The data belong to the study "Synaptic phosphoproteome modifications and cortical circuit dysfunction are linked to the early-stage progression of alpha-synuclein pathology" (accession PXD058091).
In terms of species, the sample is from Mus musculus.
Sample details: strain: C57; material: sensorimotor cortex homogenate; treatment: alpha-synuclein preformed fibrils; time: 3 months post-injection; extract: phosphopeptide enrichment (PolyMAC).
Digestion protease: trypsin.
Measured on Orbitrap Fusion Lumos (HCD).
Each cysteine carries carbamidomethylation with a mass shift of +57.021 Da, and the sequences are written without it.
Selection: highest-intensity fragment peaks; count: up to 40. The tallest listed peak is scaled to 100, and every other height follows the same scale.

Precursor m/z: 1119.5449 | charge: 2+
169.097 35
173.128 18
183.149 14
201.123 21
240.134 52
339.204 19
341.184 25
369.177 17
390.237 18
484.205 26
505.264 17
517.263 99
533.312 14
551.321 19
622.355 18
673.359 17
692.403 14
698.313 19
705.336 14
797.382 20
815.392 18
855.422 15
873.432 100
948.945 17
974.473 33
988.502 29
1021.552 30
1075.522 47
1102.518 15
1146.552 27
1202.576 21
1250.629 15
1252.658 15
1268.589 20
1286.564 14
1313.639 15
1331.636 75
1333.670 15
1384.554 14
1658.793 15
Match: DLIHTGVANDHEEDFELRK
Est. probability: 60%
Other contenders: none of these 40%
Observed mass: 2237.075 Da
Labelled peaks:
169.097 35 none
173.128 18 none
183.149 14 none
201.123 21 a2+
240.134 52 none
339.204 19 none
341.184 25 none
369.177 17 none
390.237 18 none
484.205 26 none
505.264 17 none
517.263 99 none
533.312 14 none
551.321 19 none
622.355 18 none
673.359 17 none
692.403 14 y5+
698.313 19 none
705.336 14 none
797.382 20 none
815.392 18 none
855.422 15 none
873.432 100 none
948.945 17 y16++
974.473 33 none
988.502 29 none
1021.552 30 none
1075.522 47 none
1102.518 15 none
1146.552 27 none
1202.576 21 y9+
1250.629 15 none
1252.658 15 none
1268.589 20 none
1286.564 14 none
1313.639 15 none
1331.636 75 none
1333.670 15 none
1384.554 14 none
1658.793 15 y14+